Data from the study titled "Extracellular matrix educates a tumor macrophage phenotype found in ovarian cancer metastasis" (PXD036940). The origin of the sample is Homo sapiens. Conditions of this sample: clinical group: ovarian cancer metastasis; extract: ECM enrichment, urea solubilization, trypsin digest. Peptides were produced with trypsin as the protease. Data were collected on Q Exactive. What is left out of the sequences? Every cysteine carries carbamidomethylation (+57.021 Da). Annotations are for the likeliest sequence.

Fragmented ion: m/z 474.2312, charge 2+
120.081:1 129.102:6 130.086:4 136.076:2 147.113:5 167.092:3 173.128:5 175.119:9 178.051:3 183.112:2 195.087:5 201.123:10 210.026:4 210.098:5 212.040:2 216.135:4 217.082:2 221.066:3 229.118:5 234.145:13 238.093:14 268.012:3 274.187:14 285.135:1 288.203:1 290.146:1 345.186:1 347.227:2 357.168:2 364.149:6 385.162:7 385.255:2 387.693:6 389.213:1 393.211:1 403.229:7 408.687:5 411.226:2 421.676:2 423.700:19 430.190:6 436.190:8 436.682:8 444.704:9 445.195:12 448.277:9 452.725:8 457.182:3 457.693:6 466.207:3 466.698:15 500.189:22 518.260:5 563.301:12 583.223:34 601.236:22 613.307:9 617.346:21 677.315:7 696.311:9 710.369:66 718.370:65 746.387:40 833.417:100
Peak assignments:
147.113 → y1
234.145 → y2
347.227 → y3
448.277 → y4
563.301 → y5
710.369 → y6
238.093 → b2
385.162 → b3
500.189 → b4
601.236 → b5
129.102 → y1-H2O
130.086 → y1-NH3
216.135 → y2-H2O
583.223 → b5-H2O
696.311 → b6-H2O
210.098 → a2
357.168 → a3
364.149 → int FDT
120.081 → Imm-F
Match: [Carbamyl]-GHFDTLSK
Conf.: strong
PTMs: carbamylation on the N-terminus | Calculated monoisotopic mass: 946.4508 Da | Share of listed intensity explained: 35% | Cleavages seen: 6 of 7 | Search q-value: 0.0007 | From protein: Protein S100-A12 (S100A12, P80511)